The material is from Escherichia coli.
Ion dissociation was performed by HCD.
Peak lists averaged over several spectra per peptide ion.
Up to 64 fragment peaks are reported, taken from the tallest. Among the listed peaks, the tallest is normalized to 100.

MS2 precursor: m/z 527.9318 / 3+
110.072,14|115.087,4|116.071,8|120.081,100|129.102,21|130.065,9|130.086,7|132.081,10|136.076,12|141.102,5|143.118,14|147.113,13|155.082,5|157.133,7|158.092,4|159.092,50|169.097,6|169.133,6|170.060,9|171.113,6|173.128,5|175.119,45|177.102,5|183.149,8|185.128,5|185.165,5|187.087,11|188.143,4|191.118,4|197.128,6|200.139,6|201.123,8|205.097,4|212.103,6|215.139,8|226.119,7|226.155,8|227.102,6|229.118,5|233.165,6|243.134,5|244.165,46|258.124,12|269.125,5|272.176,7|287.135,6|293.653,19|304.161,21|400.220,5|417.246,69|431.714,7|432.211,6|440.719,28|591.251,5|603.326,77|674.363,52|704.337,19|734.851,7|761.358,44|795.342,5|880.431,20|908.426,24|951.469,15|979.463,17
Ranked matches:
1. LFRDGDGFAWIER (prob. 0.99)
Modified residues: none
Elemental formula: C73H104N20O20
Explained intensity: 57%
Cleavages seen: 7 of 12
Protein: tRNA-modifying protein YgfZ (ygfZ, P0ADE8)
Location: 75-87
Marked peaks: 120.081 (imm F), 158.092 (y1-17), 159.092 (imm W), 175.119 (y1), 177.102 (GF-28 internal), 205.097 (GF internal), 215.139 (IE-28 internal), 233.165 (a2), 243.134 (IE internal), 258.124 (AW internal), 287.135 (y2-17), 293.653 (y4-17^2), 304.161 (y2), 603.326 (y4), 674.363 (y5), 704.337 (b6), 734.851 (y12^2), 761.358 (b7), 880.431 (a8), 908.426 (b8), 951.469 (a9), 979.463 (b9)